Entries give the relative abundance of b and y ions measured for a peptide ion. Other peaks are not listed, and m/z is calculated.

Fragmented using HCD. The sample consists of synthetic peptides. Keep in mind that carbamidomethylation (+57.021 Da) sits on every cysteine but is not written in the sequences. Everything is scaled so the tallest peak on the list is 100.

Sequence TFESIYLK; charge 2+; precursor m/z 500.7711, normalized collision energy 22
147.113 3 y1
249.123 41 b2
260.197 2 y2
376.713 1 y6^2+
378.166 5 b3
423.260 4 y3
450.247 9 y7^2+
465.198 1 b4
536.344 3 y4
623.376 20 y5
741.345 1 b6
752.419 100 y6
854.429 1 b7
899.487 9 y7

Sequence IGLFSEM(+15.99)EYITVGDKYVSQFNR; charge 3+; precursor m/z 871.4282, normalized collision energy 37
171.113 37 b2
175.119 26 y1
284.197 29 b3
289.162 7 y2
436.230 14 y3
564.289 13 y4
607.302 11 y10^2+
651.321 51 y5
656.836 10 y11^2+
707.360 13 y12^2+
750.389 51 y6
763.902 10 y13^2+
913.453 54 y7
1041.548 63 y8
1156.575 17 y9
1213.596 100 y10
1312.664 44 y11
1413.712 71 y12
1526.796 26 y13
1689.859 9 y14

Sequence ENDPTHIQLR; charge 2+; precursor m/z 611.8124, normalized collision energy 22
175.119 16 y1
244.093 6 b2
288.203 6 y2
359.120 16 b3
416.262 28 y3
432.756 100 y7^2+
490.270 38 y8^2+
529.346 25 y4
547.291 34 y9^2+
666.405 20 y5
694.279 8 b6
767.452 6 y6
807.363 13 b7
864.505 56 y7
935.422 4 b8
979.532 12 y8
1048.506 6 b9

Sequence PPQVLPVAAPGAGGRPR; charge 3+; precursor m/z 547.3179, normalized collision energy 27
175.119 3 y1
195.113 4 b2
272.172 4 y2
307.180 1 y6^2+
323.171 8 b3
384.217 50 y8^2+
419.736 9 y9^2+
422.240 9 b4
455.254 7 y10^2+
485.294 1 y4
504.789 2 y11^2+
535.324 21 b5
542.316 7 y5
553.315 100 y12^2+
609.857 37 y13^2+
613.353 2 y6
659.391 35 y14^2+
670.374 5 y7
684.891 3 b15^2+
723.420 25 y15^2+
731.445 7 b7
733.417 1 b16^2+
767.427 15 y8
771.947 29 y16^2+
802.482 11 b8
838.464 1 y9
873.519 14 b9
1105.623 1 y12

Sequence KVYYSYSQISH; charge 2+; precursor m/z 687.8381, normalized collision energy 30
156.077 100 y1
228.171 28 b2
243.109 89 y2
356.193 23 y3
391.234 20 b3
402.700 1 b6^2+
446.216 1 b7^2+
484.251 8 y4
492.725 1 y8^2+
554.297 10 b4
571.283 25 y5
574.256 2 y9^2+
610.303 1 b10^2+
641.329 6 b5
734.347 17 y6
804.393 8 b6
821.379 45 y7
891.425 5 b7
984.442 38 y8
1019.483 12 b8
1132.567 12 b9
1147.505 70 y9
1219.599 11 b10
1246.574 16 y10

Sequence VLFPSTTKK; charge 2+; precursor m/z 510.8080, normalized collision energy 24
147.113 3 y1
213.160 70 b2
275.208 1 y2
331.198 7 y6^2+
360.228 19 b3
376.255 1 y3
404.732 90 y7^2+
457.281 1 b4
461.274 12 y8^2+
477.303 1 y4
564.335 4 y5
661.388 100 y6
808.456 85 y7
874.503 1 b8
921.540 7 y8